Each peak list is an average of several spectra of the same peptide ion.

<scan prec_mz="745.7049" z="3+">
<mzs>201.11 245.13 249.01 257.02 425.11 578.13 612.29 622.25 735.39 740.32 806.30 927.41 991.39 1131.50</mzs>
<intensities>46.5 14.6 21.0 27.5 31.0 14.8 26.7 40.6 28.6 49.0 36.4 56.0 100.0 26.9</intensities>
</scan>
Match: LQELAGQLYDLWDLM(+15.99)DAPK (0.55)
Peak assignments: 612.29 -> b6+; 740.32 -> b7+; 991.39 -> y8+; 1131.50 -> b10+

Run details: Sample origin: Zea mays. Fragmentation by HCD. MS2 resolution: low (0.5 m/z tolerance).